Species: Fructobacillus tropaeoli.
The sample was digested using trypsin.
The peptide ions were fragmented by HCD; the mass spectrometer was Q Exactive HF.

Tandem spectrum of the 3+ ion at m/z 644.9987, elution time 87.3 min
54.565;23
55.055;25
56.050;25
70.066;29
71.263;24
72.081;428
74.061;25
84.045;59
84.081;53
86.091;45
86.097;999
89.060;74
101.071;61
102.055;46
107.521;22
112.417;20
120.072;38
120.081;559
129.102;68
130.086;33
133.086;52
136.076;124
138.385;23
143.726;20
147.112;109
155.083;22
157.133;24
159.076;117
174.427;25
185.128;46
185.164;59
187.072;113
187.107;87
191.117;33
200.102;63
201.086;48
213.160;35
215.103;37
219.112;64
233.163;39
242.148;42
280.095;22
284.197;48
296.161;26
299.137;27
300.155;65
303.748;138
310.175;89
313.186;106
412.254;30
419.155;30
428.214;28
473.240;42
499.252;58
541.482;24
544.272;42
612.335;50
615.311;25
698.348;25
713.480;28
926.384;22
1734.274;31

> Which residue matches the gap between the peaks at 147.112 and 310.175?
The step is 163.063; tyrosine (Y) has residue mass 163.063 and matches it.

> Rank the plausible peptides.
1) DAIQALVLFAEM(+15.99)AAYYK, probability 99%

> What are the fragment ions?
mz,ion
86.097,imm L/I
120.081,imm F
72.081,imm V
136.076,imm Y
159.076,a2
187.072,b2
147.112,y1
313.186,internal-AIQ
310.175,y2
129.102,y1-H2O
300.155,b3
219.112,internal-FA
200.102,internal-QA
101.071,imm Q
185.164,internal-LV-CO
84.045,imm E-H2O
499.252,b5
84.081,imm K-NH3
612.335,b6
284.197,internal-ALV
201.086,internal-AE
102.055,imm E
185.128,internal-AI
473.240,y3
544.272,y4
242.148,internal-IQ
213.160,internal-LV
191.117,internal-FA-CO
130.086,y1-NH3
412.254,internal-QALV
428.214,b4
615.311,y5
698.348,y6-CH4SO
74.061,y1++
157.133,internal-AI-CO